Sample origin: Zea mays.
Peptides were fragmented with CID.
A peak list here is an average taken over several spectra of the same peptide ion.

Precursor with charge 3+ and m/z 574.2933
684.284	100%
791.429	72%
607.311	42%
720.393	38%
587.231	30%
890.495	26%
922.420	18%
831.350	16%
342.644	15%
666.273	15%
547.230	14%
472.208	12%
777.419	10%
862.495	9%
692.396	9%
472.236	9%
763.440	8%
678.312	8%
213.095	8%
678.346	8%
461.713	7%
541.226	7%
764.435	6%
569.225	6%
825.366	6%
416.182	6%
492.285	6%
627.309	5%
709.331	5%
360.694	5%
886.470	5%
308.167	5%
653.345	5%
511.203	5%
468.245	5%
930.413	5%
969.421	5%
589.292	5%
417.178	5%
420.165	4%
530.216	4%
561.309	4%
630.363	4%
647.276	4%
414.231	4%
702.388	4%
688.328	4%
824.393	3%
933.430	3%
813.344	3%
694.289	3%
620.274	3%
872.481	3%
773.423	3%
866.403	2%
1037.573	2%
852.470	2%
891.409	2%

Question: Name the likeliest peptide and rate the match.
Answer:
* GHIALDIAVFPN[Deamidated]GTTGH (confidence 0.99)

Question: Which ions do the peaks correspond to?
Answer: {"213.10": "y2", "308.17": "b3", "342.64": "y7++", "416.18": "y8++", "472.21": "y5", "492.29": "b5", "569.23": "y6-H2O", "587.23": "y6", "607.31": "b6", "666.27": "y7-H2O", "684.28": "y7", "692.40": "a7", "702.39": "b7-H2O", "720.39": "b7", "763.44": "a8", "764.44": "a8 isotope", "773.42": "b8-H2O", "791.43": "b8", "813.34": "y8-H2O", "831.35": "y8", "862.50": "a9", "872.48": "b9-H2O", "890.50": "b9", "930.41": "y9"}